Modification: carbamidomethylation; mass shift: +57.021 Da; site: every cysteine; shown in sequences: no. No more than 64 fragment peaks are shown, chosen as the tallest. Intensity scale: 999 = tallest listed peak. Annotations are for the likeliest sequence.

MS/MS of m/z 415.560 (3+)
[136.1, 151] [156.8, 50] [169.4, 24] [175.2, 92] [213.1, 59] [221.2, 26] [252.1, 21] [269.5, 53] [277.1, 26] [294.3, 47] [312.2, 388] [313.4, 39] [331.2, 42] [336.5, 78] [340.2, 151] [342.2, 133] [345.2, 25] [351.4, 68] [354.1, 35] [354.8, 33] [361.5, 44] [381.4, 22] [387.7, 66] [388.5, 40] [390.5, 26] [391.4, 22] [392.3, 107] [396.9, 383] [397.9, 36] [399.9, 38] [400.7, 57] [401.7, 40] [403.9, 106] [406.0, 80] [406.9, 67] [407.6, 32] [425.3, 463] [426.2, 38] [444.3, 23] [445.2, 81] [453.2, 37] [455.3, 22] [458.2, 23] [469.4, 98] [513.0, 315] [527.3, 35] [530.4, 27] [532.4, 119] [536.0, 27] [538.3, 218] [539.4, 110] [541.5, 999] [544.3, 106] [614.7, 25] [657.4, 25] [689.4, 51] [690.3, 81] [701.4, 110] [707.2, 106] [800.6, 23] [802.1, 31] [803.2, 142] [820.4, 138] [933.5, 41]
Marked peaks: 175.2 [y1 +R], 312.2 [y2 +H], 425.3 [y3 +I], 538.3 [y4 +I], 701.4 [y5 +Y], 800.6 [y6 +V], 400.7 [y6²⁺], 469.4 [y7²⁺ +H], 513.0 [y8²⁺ +S], 541.5 [y9²⁺ +G], 221.2 [b2 +YG], 445.2 [b4 +SH], 544.3 [b5 +V], 707.2 [b6 +Y], 820.4 [b7 +I], 933.5 [b8 +I], 536.0 [b9²⁺ +H], 532.4 [y9-H2O²⁺], 689.4 [b6-H2O], 342.2 [y8³⁺ or y5-H2O²⁺], 136.1 [imm(Y)], 426.2 [y3 M+1]
Leading candidate: YGSHVYIIHR
Posterior probability: 99%
Molecular formula: C58H85N17O14
Calculated monoisotopic mass: 1243.6462 Da
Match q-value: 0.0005
Protein match: Thioredoxin reductase NTRB (NTRB, Q6ZFU6)
Position in protein: 179-188
Species: Oryza sativa
Neutral mass: 1243.658 Da
Order taken from the database: none

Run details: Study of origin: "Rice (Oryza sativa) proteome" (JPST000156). The sample was obtained from Oryza sativa. Sample conditions: material: undifferentiated cultured cells; extract: tryptic digest; fraction: IEF fraction 5. Digestion of the proteins employed trypsin. Instrument used: LTQ Orbitrap. Fragment masses are of low resolution, good to about 0.5 m/z.